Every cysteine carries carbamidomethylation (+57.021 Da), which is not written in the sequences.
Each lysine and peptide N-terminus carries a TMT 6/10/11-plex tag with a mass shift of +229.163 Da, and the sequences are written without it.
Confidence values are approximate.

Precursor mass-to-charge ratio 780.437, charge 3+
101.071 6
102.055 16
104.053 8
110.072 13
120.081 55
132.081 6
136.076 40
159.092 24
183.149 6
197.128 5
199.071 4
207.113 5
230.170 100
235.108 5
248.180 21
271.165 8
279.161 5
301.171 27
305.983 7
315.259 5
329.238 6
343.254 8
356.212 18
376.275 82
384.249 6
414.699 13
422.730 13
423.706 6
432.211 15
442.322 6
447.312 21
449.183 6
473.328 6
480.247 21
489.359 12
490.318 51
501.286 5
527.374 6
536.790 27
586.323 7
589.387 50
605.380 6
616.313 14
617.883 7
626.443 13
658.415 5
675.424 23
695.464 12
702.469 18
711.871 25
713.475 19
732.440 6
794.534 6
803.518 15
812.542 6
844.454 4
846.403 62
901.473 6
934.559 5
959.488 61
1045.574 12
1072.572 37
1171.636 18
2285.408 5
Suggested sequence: DGVDTELLVYAMTLVNK
Estimated probability: 99%
Modifications: only the fixed ones; Chemical formula: C99[13C]8H177N21[15N]2O32S; Calculated monoisotopic mass: 2338.2860 Da; Intensity explained: 52%; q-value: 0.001; From protein: FH1/FH2 domain-containing protein 3 (Fhod3, Q76LL6); Residues: 255-271; Taxon: Mus musculus; Observed mass: 2338.289 Da
Ion assignments:
101.071 6 ?
102.055 16 E immonium
104.053 8 M immonium
110.072 13 ?
120.081 55 ?
132.081 6 ?
136.076 40 Y immonium
159.092 24 ?
183.149 6 ?
197.128 5 ?
199.071 4 ?
207.113 5 int. YA-CO
230.170 100 cleaved tag
235.108 5 int. YA
248.180 21 ?
271.165 8 ?
279.161 5 ?
301.171 27 ?
305.983 7 ?
315.259 5 ?
329.238 6 ?
343.254 8 ?
356.212 18 ?
376.275 82 y1
384.249 6 ?
414.699 13 ?
422.730 13 ?
423.706 6 ?
432.211 15 ?
442.322 6 ?
447.312 21 ?
449.183 6 ?
473.328 6 ?
480.247 21 ?
489.359 12 ?
490.318 51 y2
501.286 5 b3
527.374 6 ?
536.790 27 ?
586.323 7 ?
589.387 50 y3
605.380 6 ?
616.313 14 b4
617.883 7 ?
626.443 13 ?
658.415 5 ?
675.424 23 ?
695.464 12 ?
702.469 18 y4
711.871 25 ?
713.475 19 ?
732.440 6 ?
794.534 6 ?
803.518 15 y5
812.542 6 ?
844.454 4 ?
846.403 62 b6
901.473 6 ?
934.559 5 y6
959.488 61 b7
1045.574 12 ?
1072.572 37 b8
1171.636 18 b9
2285.408 5 ?

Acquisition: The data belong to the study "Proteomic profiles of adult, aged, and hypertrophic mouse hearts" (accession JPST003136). Organism(s): Mus musculus. The study examines how protein isoform usage in the mouse heart changes with age and with isoproterenol-induced pathological hypertrophy, compared with the fetal gene program. Adult and aged mice of both sexes received saline or isoproterenol by osmotic pump for 7 or 14 days. Left ventricle proteomes were multiplexed with TMT 10-plex. Enzyme used for proteolysis: trypsin. Instrument: Q Exactive, HCD.